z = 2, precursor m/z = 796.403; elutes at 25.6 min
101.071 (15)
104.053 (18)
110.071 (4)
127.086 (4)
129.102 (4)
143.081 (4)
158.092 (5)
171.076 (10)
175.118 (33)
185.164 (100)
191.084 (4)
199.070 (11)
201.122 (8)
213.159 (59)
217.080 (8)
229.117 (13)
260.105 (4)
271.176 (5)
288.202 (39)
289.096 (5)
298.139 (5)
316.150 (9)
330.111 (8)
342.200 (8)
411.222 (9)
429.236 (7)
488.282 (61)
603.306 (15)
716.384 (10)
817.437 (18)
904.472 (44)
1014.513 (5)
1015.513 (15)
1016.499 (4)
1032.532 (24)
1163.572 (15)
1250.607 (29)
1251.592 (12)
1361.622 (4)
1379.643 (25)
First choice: IVESMQSTLDAEIR (prob. 99%)
Modifications: none | Formula: C66H114N18O25S | Share of listed intensity explained: 91% | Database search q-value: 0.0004 | Measured neutral mass: 1590.791 Da
Fragment ions: y1 at 175.118, y2 at 288.202, y4 at 488.282, y5 at 603.306, y6 at 716.384, y7 at 817.437, y8 at 904.472, y9 at 1032.532, y10 at 1163.572, y11 at 1250.607, y12 at 1379.643, b2 at 213.159, b3 at 342.200, b4 at 429.236, y1-NH3 at 158.092, y2-NH3 at 271.176, y9-H2O at 1014.513, y9-NH3 at 1015.513, y12-H2O at 1361.622, b4-H2O at 411.222, a2 at 185.164, internal ES-H2O at 199.070, internal VE-CO at 201.122, internal ES at 217.080, internal VE at 229.117, internal MQ at 260.105, internal VES-H2O at 298.139, internal VES at 316.150, imm. Q at 101.071, imm. M at 104.053

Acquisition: The biological source of the sample is Homo sapiens. Sample details: material: normal palmar fascia explant tissue; clinical group: normal (carpal tunnel surgery control). Proteins were cut into peptides with trypsin. Acquisition was done on Q Exactive.